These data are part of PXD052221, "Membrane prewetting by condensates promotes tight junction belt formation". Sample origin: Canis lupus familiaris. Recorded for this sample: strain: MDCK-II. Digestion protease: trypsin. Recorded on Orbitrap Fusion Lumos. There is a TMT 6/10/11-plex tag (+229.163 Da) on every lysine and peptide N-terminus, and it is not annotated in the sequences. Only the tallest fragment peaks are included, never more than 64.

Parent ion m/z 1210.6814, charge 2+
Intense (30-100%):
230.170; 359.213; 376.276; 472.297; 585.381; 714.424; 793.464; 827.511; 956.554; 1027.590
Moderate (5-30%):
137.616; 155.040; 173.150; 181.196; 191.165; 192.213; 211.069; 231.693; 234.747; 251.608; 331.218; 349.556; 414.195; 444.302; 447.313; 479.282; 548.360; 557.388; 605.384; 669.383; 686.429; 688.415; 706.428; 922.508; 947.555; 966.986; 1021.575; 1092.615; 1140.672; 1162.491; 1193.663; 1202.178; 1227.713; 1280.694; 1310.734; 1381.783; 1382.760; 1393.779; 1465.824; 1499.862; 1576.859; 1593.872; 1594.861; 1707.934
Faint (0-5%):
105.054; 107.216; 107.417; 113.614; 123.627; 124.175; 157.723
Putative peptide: ELLELEALSTAVESTGTAK
Conf.: 0.99
Close rivals: none close
Error: +0.8 ppm
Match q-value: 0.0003
Source protein: Major vault protein (MVP, A0A8C0SNT7)
Residues: 705-723
Protein's organism: Canis lupus
Measured neutral mass: 2419.348 Da
Assignments: 230.170 is tag ion, 331.218 is a1, 359.213 is b1, 376.276 is y1, 444.302 is a2, 447.313 is y2, 472.297 is b2, 548.360 is y3, 557.388 is a3, 585.381 is b3, 605.384 is y4, 686.429 is a4, 688.415 is y5-18, 706.428 is y5, 714.424 is b4, 793.464 is y6, 827.511 is b5, 922.508 is y7, 956.554 is b6, 1021.575 is y8, 1027.590 is b7, 1092.615 is y9, 1140.672 is b8, 1193.663 is y10, 1202.178 is parent-17^2, 1227.713 is b9, 1280.694 is y11, 1310.734 is b10-18, 1381.783 is b11-18, 1393.779 is y12, 1593.872 is y14